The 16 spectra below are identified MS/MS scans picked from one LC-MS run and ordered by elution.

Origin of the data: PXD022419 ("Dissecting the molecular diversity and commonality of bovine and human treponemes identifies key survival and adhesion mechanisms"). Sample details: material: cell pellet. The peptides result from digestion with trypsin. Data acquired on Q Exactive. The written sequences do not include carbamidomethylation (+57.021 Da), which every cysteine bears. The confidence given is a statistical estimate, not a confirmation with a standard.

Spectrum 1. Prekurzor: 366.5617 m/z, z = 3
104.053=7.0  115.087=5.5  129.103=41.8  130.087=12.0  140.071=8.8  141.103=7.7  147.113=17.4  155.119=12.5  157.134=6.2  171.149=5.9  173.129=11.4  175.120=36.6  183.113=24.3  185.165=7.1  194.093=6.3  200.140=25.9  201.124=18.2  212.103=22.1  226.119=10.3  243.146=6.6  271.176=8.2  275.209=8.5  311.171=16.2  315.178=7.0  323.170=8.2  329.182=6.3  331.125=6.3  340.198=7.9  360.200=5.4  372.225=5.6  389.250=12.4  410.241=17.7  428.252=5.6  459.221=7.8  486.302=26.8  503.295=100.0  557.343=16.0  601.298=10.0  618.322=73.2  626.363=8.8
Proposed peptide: QTVVIAPNKK 0.99
Bond coverage: 7 of 9 | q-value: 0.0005
Fragment assignments: 147.113: y_1, 275.209: y_2, 389.250: y_3, 486.302: y_4, 557.343: y_5, 329.182: b_3, 428.252: b_4, 129.103: y_1-H2O, 130.087: y_1-NH3, 372.225: y_3-NH3, 212.103: b_2-H2O, 311.171: b_3-H2O, 410.241: b_4-H2O, 340.198: PNK internal

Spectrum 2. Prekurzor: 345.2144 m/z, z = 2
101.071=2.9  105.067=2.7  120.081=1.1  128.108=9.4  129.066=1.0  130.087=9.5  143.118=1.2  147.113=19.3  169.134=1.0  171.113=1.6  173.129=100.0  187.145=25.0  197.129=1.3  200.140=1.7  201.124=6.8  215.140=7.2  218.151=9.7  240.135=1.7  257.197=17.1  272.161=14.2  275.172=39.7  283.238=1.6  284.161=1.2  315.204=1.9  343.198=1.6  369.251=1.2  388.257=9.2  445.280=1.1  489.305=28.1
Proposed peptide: SITIGAK 0.98
Bond coverage: 5 of 6 | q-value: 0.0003
Fragment assignments: 147.113: y_1, 218.151: y_2, 275.172: y_3, 388.257: y_4, 489.305: y_5, 201.124: b_2, 130.087: y_1-NH3, 200.140: y_2-H2O, 284.161: b_3-H2O, 173.129: a_2, 101.071: GA-CO internal, 129.066: GA internal, 143.118: IG-CO internal, 171.113: IG internal, 187.145: IT-CO internal, 197.129: IT-H2O internal, 215.140: IT internal, 272.161: TIG internal, 343.198: TIGA internal

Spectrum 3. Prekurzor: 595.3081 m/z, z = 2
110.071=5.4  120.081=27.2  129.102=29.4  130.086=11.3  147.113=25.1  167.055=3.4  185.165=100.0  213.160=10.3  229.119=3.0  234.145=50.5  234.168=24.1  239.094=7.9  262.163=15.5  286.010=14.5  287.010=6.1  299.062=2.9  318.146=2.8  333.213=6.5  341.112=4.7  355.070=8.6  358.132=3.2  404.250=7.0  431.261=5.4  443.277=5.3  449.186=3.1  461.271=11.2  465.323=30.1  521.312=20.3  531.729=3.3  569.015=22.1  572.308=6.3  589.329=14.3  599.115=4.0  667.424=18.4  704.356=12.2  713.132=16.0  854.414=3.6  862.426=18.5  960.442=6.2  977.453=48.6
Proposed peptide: VIDGTDQGGISK 0.99
Bond coverage: 8 of 11 | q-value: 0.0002
Fragment assignments: 147.113: y_1, 234.145: y_2, 404.250: y_4, 461.271: y_5, 589.329: y_6, 704.356: y_7, 862.426: y_9, 977.453: y_10, 213.160: b_2, 129.102: y_1-H2O, 130.086: y_1-NH3, 572.308: y_6-NH3, 185.165: a_2, 229.119: ID internal

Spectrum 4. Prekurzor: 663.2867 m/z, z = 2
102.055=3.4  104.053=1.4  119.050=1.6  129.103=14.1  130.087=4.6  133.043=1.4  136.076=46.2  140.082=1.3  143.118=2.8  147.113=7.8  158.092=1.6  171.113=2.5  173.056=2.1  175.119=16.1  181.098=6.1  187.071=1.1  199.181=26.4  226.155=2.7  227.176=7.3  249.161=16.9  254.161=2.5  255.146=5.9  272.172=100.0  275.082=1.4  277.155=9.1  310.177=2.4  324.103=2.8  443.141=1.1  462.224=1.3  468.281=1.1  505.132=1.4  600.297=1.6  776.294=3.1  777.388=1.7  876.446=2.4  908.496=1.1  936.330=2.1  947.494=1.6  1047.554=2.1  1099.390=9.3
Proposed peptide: IIYCNCDDPR 0.99
Bond coverage: 5 of 9 | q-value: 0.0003
Fragment assignments: 175.119: y_1, 272.172: y_2, 776.294: y_6, 936.330: y_7, 1099.390: y_8, 227.176: b_2, 158.092: y_1-NH3, 254.161: y_2-H2O, 255.146: y_2-NH3, 199.181: a_2, 249.161: IY-CO internal, 275.082: CN internal, 277.155: IY internal, 324.103: YC internal, 505.132: NCDD internal, 133.043: C(cam) immonium, 136.076: Y immonium

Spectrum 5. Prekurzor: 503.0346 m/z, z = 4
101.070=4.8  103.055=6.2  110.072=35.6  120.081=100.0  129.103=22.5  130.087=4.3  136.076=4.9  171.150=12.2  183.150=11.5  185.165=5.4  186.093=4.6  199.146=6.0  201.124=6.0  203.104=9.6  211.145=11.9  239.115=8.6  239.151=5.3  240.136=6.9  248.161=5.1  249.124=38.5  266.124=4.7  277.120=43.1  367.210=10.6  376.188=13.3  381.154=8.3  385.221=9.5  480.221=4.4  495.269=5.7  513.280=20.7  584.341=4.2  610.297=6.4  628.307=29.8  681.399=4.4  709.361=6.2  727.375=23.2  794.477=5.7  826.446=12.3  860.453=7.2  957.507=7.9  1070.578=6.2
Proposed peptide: FEVVQKEPLIVVDGAHTK 0.99
Bond coverage: 10 of 17 | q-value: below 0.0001
Fragment assignments: 248.161: y_2, 385.221: y_3, 513.280: y_5, 628.307: y_6, 727.375: y_7, 826.446: y_8, 277.120: b_2, 376.188: b_3, 860.453: b_7, 957.507: b_8, 129.103: y_1-H2O, 130.087: y_1-NH3, 367.210: y_3-H2O, 495.269: y_5-H2O, 610.297: y_6-H2O, 709.361: y_7-H2O, 249.124: a_2, 171.150: VV-CO internal, 183.150: PL-CO internal, 199.146: VV internal, 211.145: PL internal, 239.115: HT internal, 266.124: GAH internal, 381.154: DGAH internal, 101.070: Q immonium, 110.072: H immonium, 120.081: F immonium

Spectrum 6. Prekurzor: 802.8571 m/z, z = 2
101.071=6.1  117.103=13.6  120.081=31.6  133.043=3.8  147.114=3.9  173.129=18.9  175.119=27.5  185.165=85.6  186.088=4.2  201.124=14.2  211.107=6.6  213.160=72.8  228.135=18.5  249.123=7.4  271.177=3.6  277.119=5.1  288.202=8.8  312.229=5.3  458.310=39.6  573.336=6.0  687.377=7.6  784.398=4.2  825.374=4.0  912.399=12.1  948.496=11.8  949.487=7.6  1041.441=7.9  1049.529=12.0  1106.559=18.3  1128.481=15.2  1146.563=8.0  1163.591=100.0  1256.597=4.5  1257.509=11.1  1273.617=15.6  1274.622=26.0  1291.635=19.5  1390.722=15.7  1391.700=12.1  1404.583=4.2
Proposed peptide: SIFESESSCAFANR 0.99
Bond coverage: 7 of 13 | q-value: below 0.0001
Fragment assignments: 175.119: y_1, 825.374: y_7, 912.399: y_8, 1041.441: y_9, 1128.481: y_10, 1257.509: y_11, 1404.583: y_12, 201.124: b_2, 173.129: a_2, 120.081: F immonium, 133.043: C(cam) immonium
Likely interfering peptide: VIVQGGTFNNDAVLR (2+), giving 213.160: b_2, 288.202: y_2, 312.229: b_3, 458.310: y_4, 573.336: y_5, 687.377: y_6, 948.496: y_8, 1106.559: y_10, 1291.635: y_12

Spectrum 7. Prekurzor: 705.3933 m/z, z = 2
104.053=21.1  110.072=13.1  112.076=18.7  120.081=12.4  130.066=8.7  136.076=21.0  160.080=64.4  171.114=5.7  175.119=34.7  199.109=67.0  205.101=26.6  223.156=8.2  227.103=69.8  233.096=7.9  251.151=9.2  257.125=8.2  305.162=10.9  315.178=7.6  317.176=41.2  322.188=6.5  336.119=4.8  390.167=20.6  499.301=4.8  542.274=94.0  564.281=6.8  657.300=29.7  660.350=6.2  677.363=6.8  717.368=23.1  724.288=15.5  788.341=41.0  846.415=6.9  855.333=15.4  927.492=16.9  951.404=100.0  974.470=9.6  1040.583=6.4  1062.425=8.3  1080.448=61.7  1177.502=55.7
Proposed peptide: AQGLIGEEIPLGGR 0.90
Bond coverage: 5 of 13 | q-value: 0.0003
Fragment assignments: 175.119: y_1, 499.301: y_5, 927.492: y_9, 1040.583: y_10, 257.125: b_3
Likely interfering peptide: MTPEYMDGYFR (2+), giving 233.096: b_2, 322.188: y_2, 542.274: y_4, 657.300: y_5, 788.341: y_6, 951.404: y_7, 1080.448: y_8, 1177.502: y_9

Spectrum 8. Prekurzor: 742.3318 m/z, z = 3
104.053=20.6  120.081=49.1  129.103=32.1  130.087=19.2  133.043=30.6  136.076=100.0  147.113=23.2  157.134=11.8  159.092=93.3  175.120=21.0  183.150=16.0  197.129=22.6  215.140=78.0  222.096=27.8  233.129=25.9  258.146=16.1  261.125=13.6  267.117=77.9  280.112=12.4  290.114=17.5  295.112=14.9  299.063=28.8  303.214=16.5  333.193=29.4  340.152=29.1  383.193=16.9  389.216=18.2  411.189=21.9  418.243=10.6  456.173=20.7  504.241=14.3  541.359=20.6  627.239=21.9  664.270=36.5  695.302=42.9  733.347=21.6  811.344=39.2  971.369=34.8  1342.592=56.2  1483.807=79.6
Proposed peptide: EIPENDNGISALCFCDNQK at M+1 0.90
Bond coverage: 6 of 18
Fragment assignments: 147.113: y_1, 389.216: y_3, 504.241: y_4, 664.270: y_5, 811.344: y_6, 971.369: y_7, 129.103: y_1-H2O, 130.087: y_1-NH3, 258.146: y_2-NH3, 215.140: a_2, 456.173: PEND internal, 627.239: PENDNG internal, 120.081: F immonium, 133.043: C(cam) immonium

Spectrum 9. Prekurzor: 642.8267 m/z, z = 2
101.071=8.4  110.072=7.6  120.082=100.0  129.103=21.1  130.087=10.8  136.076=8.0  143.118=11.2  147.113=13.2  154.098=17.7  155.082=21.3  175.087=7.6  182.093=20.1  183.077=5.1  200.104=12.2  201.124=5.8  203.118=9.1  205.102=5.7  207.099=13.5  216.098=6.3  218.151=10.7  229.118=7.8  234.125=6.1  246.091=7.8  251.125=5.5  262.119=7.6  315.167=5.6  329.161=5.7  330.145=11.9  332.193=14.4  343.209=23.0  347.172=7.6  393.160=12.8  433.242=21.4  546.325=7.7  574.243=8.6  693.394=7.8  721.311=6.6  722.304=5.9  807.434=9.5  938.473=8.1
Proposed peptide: QAFMNFLTNAK 0.99
Bond coverage: 9 of 10 | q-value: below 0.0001
Fragment assignments: 147.113: y_1, 218.151: y_2, 332.193: y_3, 433.242: y_4, 546.325: y_5, 693.394: y_6, 807.434: y_7, 938.473: y_8, 200.104: b_2, 347.172: b_3, 129.103: y_1-H2O, 130.087: y_1-NH3, 201.124: y_2-NH3, 315.167: y_3-NH3, 182.093: b_2-H2O, 183.077: b_2-NH3, 329.161: b_3-H2O, 330.145: b_3-NH3, 574.243: b_5-H2O, 721.311: b_6-H2O, 722.304: b_6-NH3, 101.071: a_1, 216.098: TN internal, 234.125: NF-CO internal, 246.091: MN internal, 262.119: NF internal, 393.160: FMN internal, 120.082: F immonium

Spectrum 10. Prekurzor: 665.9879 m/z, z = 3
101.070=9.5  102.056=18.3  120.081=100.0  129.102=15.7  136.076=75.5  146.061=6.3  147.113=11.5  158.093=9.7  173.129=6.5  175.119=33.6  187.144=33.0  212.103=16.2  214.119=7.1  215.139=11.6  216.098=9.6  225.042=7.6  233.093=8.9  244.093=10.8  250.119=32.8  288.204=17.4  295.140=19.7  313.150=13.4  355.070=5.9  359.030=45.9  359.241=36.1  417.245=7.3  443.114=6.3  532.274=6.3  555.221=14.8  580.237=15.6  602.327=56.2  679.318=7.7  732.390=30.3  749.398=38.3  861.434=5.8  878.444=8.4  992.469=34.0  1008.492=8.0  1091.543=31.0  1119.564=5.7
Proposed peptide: NYTDPNTVVNEFGADALR 0.90
Bond coverage: 8 of 17 | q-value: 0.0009
Fragment assignments: 175.119: y_1, 288.204: y_2, 359.241: y_3, 602.327: y_6, 749.398: y_7, 878.444: y_8, 992.469: y_9, 1091.543: y_10, 158.093: y_1-NH3, 250.119: a_2, 212.103: PN internal, 214.119: VN internal, 216.098: NT internal, 244.093: NE internal, 295.140: PNT-H2O internal, 313.150: PNT internal, 102.056: E immonium, 120.081: F immonium, 136.076: Y immonium

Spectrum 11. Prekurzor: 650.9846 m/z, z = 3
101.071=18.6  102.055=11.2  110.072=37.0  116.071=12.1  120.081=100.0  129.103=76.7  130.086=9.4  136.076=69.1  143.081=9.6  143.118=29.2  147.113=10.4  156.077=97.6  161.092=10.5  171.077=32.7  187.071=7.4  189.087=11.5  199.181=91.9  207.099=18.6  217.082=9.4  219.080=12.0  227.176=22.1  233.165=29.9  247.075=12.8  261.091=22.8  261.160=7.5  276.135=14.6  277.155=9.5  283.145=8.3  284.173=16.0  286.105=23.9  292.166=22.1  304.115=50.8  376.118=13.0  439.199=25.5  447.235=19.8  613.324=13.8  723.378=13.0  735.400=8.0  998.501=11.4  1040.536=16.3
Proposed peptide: ILSTDMEYFQYLYKH 0.90
Bond coverage: 6 of 14 | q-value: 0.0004
Fragment assignments: 156.077: y_1, 284.173: y_2, 447.235: y_3, 723.378: y_5, 998.501: y_7, 227.176: b_2, 199.181: a_2, 161.092: ST-CO internal, 171.077: ST-H2O internal, 189.087: ST internal, 217.082: TD internal, 219.080: DM-CO internal, 247.075: DM internal, 261.091: ME internal, 276.135: FQ internal, 277.155: YL internal, 286.105: STD-H2O internal, 292.166: YK internal, 304.115: STD internal, 376.118: DME internal, 439.199: YFQ internal, 101.071: Q immonium, 102.055: E immonium, 110.072: H immonium, 120.081: F immonium, 136.076: Y immonium

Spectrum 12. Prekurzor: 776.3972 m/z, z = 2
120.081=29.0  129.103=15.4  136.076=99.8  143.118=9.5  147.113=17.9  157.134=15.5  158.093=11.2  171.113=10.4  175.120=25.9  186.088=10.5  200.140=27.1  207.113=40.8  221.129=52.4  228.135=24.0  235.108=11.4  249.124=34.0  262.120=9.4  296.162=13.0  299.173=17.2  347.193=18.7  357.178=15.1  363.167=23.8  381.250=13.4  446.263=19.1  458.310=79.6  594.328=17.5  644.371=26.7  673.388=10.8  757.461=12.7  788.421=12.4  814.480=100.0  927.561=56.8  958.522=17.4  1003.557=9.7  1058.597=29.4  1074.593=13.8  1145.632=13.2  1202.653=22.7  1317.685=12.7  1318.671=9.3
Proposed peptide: YADGSMLGIADIGIR 0.99
Bond coverage: 10 of 14 | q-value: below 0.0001
Fragment assignments: 175.120: y_1, 458.310: y_4, 644.371: y_6, 757.461: y_7, 814.480: y_8, 927.561: y_9, 1058.597: y_10, 1145.632: y_11, 1202.653: y_12, 1317.685: y_13, 235.108: b_2, 158.093: y_1-NH3, 207.113: a_2, 143.118: LG-CO internal, 171.113: LG internal, 357.178: GIAD internal, 136.076: Y immonium

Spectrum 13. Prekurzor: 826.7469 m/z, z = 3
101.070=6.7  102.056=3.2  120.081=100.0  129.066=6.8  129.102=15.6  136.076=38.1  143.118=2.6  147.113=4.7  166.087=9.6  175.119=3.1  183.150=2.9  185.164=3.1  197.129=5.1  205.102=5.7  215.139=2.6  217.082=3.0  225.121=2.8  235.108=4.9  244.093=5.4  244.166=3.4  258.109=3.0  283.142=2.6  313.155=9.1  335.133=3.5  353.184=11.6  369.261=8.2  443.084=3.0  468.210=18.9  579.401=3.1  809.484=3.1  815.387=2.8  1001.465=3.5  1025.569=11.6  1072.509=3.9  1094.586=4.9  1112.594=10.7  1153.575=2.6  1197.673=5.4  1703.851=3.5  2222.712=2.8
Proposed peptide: VIRPITETDSLTDFDKNGYFF 0.90
Bond coverage: 8 of 20 | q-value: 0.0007
Fragment assignments: 166.087: y_1, 313.155: y_2, 369.261: b_3, 579.401: b_5, 809.484: b_7, 1025.569: b_9, 1112.594: b_10, 1703.851: b_15, 1094.586: b_10-H2O, 185.164: a_2, 197.129: IT-H2O internal, 215.139: IT internal, 217.082: TD internal, 335.133: NGY internal, 102.056: E immonium, 120.081: F immonium, 136.076: Y immonium

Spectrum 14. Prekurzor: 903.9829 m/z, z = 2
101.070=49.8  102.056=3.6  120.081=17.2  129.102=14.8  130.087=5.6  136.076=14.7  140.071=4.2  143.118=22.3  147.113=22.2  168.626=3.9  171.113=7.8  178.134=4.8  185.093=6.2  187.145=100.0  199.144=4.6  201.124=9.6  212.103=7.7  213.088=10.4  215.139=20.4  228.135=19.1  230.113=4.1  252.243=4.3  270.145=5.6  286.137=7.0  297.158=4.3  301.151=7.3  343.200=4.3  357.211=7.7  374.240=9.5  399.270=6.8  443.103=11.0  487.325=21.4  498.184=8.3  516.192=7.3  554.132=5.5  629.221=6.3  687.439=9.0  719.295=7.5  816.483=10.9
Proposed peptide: TIQTSDTMLETVLNLK 0.90
Bond coverage: 7 of 15 | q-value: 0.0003
Fragment assignments: 147.113: y_1, 374.240: y_3, 487.325: y_4, 687.439: y_6, 816.483: y_7, 215.139: b_2, 343.200: b_3, 129.102: y_1-H2O, 130.087: y_1-NH3, 357.211: y_3-NH3, 187.145: a_2, 201.124: TV internal, 212.103: QT-H2O internal, 228.135: LN internal, 230.113: QT internal, 101.070: Q immonium, 102.056: E immonium

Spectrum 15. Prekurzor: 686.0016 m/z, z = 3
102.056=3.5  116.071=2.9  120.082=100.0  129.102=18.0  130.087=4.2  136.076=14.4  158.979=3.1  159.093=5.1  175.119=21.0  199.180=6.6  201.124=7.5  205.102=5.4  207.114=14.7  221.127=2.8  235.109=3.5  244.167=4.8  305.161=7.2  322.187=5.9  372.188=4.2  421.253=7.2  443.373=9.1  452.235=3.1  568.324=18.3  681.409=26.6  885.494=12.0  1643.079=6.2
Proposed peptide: DKQSFSFTDDGFLFVFR 0.90
Bond coverage: 7 of 16 | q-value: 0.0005
Fragment assignments: 175.119: y_1, 322.187: y_2, 421.253: y_3, 568.324: y_4, 681.409: y_5, 885.494: y_7, 372.188: b_3, 305.161: y_2-NH3, 207.114: SF-CO internal, 235.109: SF internal, 120.082: F immonium

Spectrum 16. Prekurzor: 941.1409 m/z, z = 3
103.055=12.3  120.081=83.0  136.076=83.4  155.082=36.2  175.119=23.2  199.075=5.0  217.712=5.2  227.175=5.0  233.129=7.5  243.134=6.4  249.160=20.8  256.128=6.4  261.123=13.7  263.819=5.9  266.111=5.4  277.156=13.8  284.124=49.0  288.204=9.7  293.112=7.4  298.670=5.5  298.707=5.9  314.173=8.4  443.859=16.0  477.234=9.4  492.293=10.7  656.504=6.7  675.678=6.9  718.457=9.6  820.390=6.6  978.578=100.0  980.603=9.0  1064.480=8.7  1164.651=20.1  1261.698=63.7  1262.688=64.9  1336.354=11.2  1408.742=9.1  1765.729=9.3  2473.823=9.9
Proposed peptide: YLEALETDEYSVFPGEPYILGFLR 0.90
Bond coverage: 10 of 23 | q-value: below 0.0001
Fragment assignments: 175.119: y_1, 288.204: y_2, 492.293: y_4, 718.457: y_6, 978.578: y_8, 1164.651: y_10, 1261.698: y_11, 277.156: b_2, 477.234: b_4, 1064.480: b_9, 249.160: a_2, 155.082: PG internal, 227.175: IL internal, 233.129: PY-CO internal, 243.134: LE internal, 261.123: PY internal, 266.111: PGE-H2O internal, 284.124: PGE internal, 293.112: EY internal, 314.173: LEA internal, 120.081: F immonium, 136.076: Y immonium